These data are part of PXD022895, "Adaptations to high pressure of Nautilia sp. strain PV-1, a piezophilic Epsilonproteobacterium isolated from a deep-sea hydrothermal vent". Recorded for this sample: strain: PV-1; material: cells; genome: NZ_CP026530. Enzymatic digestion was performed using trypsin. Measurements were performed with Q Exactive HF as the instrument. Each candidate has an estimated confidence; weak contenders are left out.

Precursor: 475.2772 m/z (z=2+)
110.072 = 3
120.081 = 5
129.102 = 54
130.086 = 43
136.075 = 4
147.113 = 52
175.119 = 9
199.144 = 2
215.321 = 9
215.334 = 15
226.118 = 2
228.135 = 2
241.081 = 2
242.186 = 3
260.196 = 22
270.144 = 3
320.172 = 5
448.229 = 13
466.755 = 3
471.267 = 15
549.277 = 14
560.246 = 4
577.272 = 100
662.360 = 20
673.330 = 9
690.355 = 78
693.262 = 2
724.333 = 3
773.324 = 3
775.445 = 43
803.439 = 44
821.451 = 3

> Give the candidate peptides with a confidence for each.
RYQELLK
Estimated confidence: 0.95

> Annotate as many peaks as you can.
* 129.102 = y1-H2O
* 130.086 = y1-NH3
* 136.075 = immonium Y
* 147.113 = y1
* 242.186 = y2-H2O
* 260.196 = y2
* 320.172 = b2
* 448.229 = b3
* 549.277 = a4
* 560.246 = b4-NH3
* 577.272 = b4
* 662.360 = a5
* 673.330 = b5-NH3
* 690.355 = b5
* 775.445 = a6
* 803.439 = b6